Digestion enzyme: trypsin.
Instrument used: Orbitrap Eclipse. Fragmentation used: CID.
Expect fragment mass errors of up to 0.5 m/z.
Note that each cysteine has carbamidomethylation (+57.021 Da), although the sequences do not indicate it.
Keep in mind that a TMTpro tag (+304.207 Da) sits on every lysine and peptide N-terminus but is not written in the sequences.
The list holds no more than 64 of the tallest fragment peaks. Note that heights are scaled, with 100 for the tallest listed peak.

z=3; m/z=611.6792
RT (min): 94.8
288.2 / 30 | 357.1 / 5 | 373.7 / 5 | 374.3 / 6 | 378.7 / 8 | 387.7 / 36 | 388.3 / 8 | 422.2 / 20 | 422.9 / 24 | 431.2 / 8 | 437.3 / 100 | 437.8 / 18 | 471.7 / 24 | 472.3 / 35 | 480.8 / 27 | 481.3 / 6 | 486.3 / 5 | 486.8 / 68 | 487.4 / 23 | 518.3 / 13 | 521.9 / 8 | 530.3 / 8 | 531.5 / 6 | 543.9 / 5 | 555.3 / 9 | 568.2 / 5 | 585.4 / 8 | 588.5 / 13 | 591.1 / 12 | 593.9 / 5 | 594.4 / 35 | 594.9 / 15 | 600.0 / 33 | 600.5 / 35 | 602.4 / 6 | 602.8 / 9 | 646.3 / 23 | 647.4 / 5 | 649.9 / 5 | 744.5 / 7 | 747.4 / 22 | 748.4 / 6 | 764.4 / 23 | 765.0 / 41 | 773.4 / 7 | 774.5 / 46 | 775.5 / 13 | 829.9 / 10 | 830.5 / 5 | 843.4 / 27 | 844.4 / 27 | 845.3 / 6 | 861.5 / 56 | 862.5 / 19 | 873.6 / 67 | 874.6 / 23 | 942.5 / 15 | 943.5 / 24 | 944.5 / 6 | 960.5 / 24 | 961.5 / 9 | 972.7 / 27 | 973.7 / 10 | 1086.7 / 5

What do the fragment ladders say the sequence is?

Precursor m/z = 611.6792, charge = 3+, neutral mass = 1832.016 Da.

Take water plus a proton (19.018) as the start and read the y series from the C-terminus:
y2 288.2: +269.2 = a gap, perhaps L/I + R
y4 518.3: +230.1 = a gap, perhaps D + D, or E + T, or M + V
y5 646.3: +128.0 = Q
y6 747.4: +101.1 = T
y7 861.5: +114.1 = N
y8 960.5: +99.0 = V
Last y ion to MH+: 872.5 = a gap (residues unknown)

The b series goes from the N-terminus, and its starting value is a proton (1.007):
b ion 588.5: +587.5 = a gap, perhaps P + W, after taking off the terminal +304.21
b ion 774.5: +186.0 = W
b ion 873.6: +99.1 = V
b ion 972.7: +99.1 = V
b ion 1086.7: +114.0 = N

These steps get as far as {587.5}WVVNTQ{230.1}{269.2}, leaving the gaps open.

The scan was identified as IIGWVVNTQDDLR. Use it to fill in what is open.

587.5: [+304.2071]-IIG, 587.397 by calculation
230.1: DD, 230.054 by calculation
269.2: LR, 269.185 by calculation
Peptide mass: 1832.012 Da (calculated).

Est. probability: 0.99
Labelled peaks: y2 288.2; y6++ 374.3; b4++ 387.7; y7-H2O++ 422.2; y7++ 431.2; b5++ 437.3; y8-H2O++ 471.7; y8++ 480.8; b6++ 486.8; y4 518.3; y9++ 530.3; b7++ 543.9; b8-H2O++ 585.4; b3 588.5; b8++ 594.4; y5 646.3; y5 iso1 647.4; y6 747.4; y6 iso1 748.4; b11-H2O++ 764.4; b11++ 773.4; b4 774.5; b4 iso1 775.5; b12++ 829.9; y7-H2O 843.4; y7 861.5; y7 iso1 862.5; b5 873.6; b5 iso1 874.6; y8-H2O 942.5; y8-NH3 943.5; y8-NH3 iso1 944.5; y8 960.5; y8 iso1 961.5; b6 972.7; b6 iso1 973.7; b7 1086.7